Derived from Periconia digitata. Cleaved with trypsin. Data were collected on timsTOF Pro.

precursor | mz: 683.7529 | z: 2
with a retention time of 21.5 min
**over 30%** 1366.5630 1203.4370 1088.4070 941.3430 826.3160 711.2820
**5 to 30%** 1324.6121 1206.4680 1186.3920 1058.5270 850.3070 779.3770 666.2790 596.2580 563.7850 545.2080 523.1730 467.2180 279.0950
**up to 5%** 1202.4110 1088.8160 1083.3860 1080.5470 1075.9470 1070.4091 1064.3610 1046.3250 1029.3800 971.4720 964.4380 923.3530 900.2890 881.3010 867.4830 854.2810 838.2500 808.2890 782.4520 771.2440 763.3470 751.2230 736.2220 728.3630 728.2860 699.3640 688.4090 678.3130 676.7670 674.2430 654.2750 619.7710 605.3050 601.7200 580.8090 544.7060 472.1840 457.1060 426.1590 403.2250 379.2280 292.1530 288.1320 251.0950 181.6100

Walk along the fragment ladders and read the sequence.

Charge 2+ and m/z 683.7529 put the neutral mass of the precursor at 1365.491 Da.

The y series is read from the C-terminus and starts from water plus a proton (19.018):
y 467.2180: +448.2002 = an open gap
y 596.2580: +129.0400 = E
y 711.2820: +115.0240 = D
y 826.3160: +115.0340 = D
y 941.3430: +115.0270 = D
y 1088.4070: +147.0640 = F
y 1203.4370: +115.0300 = D
The last y ion falls 163.06 short of MH+, which corresponds to Y

b-ion series, N-terminus onward, starting at 1.007 (a proton):
b2 279.0950: +278.0877 = a gap that may be D + Y, or M + M(+15.99) (this step gives no order)
b3 426.1590: +147.0640 = F
b 771.2440: +345.0850 = an open gap
b 900.2890: +129.0450 = E
Final b -> MH+ less water: 448.20 = an open gap

From these steps alone: YDFDDDE<448.2002>.

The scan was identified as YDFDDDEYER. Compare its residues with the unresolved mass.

YER accounts for the 448.2002 gap (calc. 448.207).
Total: 1365.500 Da calculated, 1365.491 Da from the precursor.

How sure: confident, 99%
Peaks accounted for:
* 1088.4070 = y(8)
* 941.3430 = y(7)
* 1203.4370 = y(9)
* 826.3160 = y(6)
* 711.2820 = y(5)
* 279.0950 = b(2)
* 596.2580 = y(4)
* 467.2180 = y(3)
* 1186.3920 = y(9)-NH3
* 523.1730 = b(4)-H2O
* 1070.4091 = y(8)-H2O
* 900.2890 = b(7)
* 808.2890 = y(6)-H2O
* 923.3530 = y(7)-H2O
* 544.7060 = y(8)++
* 771.2440 = b(6)
* 426.1590 = b(3)